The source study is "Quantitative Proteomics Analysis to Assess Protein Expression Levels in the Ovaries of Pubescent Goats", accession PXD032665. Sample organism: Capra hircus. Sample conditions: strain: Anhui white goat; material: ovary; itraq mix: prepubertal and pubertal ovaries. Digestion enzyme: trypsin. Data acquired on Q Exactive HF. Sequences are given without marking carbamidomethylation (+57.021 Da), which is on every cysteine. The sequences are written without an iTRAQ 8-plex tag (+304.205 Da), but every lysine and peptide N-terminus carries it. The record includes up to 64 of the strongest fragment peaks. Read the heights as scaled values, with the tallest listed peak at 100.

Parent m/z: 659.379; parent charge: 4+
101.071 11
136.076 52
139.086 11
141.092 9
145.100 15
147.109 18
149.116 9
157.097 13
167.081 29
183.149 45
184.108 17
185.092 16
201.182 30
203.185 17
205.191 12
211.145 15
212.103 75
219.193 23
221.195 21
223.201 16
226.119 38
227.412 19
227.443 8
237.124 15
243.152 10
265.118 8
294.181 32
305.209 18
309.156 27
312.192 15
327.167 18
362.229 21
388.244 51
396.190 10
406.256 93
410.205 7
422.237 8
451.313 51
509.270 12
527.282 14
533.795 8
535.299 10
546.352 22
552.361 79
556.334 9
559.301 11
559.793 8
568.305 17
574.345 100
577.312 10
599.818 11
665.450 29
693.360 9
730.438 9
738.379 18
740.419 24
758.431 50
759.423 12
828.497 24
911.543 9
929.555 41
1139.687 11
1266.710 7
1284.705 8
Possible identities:
#1 TPAPSPQTSLPNPITYLTK | 0.99
PTMs: only the fixed ones
Chemical formula: C106[13C]14H196N28[15N]2O35
Explained intensity: 60%
Bonds covered: 11 of 18
Source protein: NADH dehydrogenase [ubiquinone] 1 beta subcomplex subunit 10 (NDUFB10, A0A452F225)
Residues: 17-35
Organism: Capra hircus
Order not fixed by the main ion series: P4-S5, P6-L10, P11-N12, P13-I14
Peak labels:
451.313: y1
552.361: y2
665.450: y3
828.497: y4
929.555: y5
1139.687: y7
533.795: y17^4
406.256: b1
574.345: b3
758.431: b5
1284.705: b10
911.543: y5-18
556.334: b3-18
740.419: b5-18
1266.710: b10-18
546.352: a3
730.438: a5
157.097: internal PS-28
167.081: internal PS-18
184.108: internal PN-28
185.092: internal PS
212.103: internal PN
226.119: internal PQ
265.118: internal TY
422.237: internal LPNP
527.282: internal PQTSL
101.071: Imm-Q
136.076: Imm-Y
305.209: intact tag